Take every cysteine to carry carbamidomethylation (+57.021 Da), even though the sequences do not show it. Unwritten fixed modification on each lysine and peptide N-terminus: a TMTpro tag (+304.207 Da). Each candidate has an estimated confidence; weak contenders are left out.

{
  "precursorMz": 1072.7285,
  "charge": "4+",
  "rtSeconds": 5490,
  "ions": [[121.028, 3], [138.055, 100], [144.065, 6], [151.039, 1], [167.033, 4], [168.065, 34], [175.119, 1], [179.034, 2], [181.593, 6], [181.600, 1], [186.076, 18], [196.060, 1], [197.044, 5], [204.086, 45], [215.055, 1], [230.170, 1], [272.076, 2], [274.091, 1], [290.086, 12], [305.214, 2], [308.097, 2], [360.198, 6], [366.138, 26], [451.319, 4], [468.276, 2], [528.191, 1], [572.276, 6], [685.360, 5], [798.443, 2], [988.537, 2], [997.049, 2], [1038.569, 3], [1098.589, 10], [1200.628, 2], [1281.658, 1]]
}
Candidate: YTGN[Glycan:HexNAc5Hex6NeuGc1]ASALLILPDQGR (0.90)
Modified residues: an N-glycan of composition HexNAc5Hex6NeuGc1 on N4
Calculated mass: 4286.9006 Da
Error: -3.7 ppm
Backbone bonds with an ion: 6 of 15
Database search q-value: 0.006
Order not shown by the fragments: T2-L9, P12-D13, Q14-G15
Explained peaks: {"ox HexNAc fragment": 138.055, "ox HexNAc": 204.086, "ox HexNAc-2H2O": 168.065, "ox HexHexNAc": 366.138, "ox HexNAc-H2O": 186.076, "ox NeuGc-H2O": 290.086, "Y1++": 1098.589, "y5": 572.276, "y3": 360.198, "ox HexNAc fragment": 144.065, "y6": 685.360, "ox NeuGc": 308.097, "y7": 798.443, "b1": 468.276, "Y0++": 997.049, "whole tag": 305.214, "y1": 175.119, "ox Hex2HexNAc": 528.191}

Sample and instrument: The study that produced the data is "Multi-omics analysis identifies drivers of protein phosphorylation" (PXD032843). Origin (species): Mus musculus. Sample details: strain: Collaborative Cross strains (mixed in multiplex); material: heart; treatment: fasted 6 hours; extract: Fe-NTA phosphopeptide enrichment; multiplexed samples: male and female mice of 58 Collaborative Cross strains plus pooled reference. Protein digestion was performed with trypsin. Fragmentation method: HCD.